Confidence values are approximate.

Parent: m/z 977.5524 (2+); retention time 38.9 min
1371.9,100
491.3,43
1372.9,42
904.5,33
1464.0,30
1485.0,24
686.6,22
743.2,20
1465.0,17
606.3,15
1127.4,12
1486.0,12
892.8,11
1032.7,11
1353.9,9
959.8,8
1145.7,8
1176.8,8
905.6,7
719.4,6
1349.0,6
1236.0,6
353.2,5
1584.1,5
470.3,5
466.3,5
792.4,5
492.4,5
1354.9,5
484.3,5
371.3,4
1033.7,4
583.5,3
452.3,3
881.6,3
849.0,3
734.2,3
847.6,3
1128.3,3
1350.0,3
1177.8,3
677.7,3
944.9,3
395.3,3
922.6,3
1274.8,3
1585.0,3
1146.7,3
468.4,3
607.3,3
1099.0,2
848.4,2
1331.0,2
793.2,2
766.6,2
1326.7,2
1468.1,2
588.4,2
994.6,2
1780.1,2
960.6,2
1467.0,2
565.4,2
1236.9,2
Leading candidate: AVSLVLPELKGKLN(+0.98)GGAMR, 98%
Calculated mass: 1953.1081 Da; Cleavages seen: 14 of 18; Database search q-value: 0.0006; Protein match: Glyceraldehyde-3-phosphate dehydrogenase 1 (gapA, P09124); Precursor neutral mass: 1953.090 Da; Residues whose order the peaks leave open: A1-V2, G15-M18
Marked peaks:
1371.9,y13
491.3,y5
1372.9,y13 M+1
904.5,y9
1464.0,b14
1485.0,y14
686.6,y13(2+)
743.2,y14(2+)
1465.0,b14 M+1
606.3,y6
1486.0,y14 M+1
892.8,y17(2+)
1032.7,y10
1353.9,y13-H2O
1145.7,y11
905.6,y9 M+1
719.4,y7
1349.0,b13
1236.0,b12
353.2,b4-H2O
1584.1,y15
470.3,b5
492.4,y5 M+1
1354.9,y13-H2O M+1
371.3,b4
583.5,b6
452.3,b5-H2O
849.0,y16(2+)
847.6,y8
1350.0,b13 M+1
922.6,b9
1274.8,y12
1585.0,y15 M+1
1146.7,y11 M+1
607.3,y6 M+1
1331.0,b13-H2O
588.4,y6-H2O
1780.1,b18
1467.0,y14-H2O
565.4,b6-H2O
1236.9,b12 M+1

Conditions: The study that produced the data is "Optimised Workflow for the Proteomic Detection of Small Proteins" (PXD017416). The sample was prepared from Bacillus subtilis subsp. subtilis str. 168. The sample: strain: 168 trp+; material: cells (intracellular proteins); extract: Arg-C digest; method: LTQ Orbitrap Elite, CID. These are CID spectra. Low-resolution MS/MS; allow 0.5 m/z on fragment masses.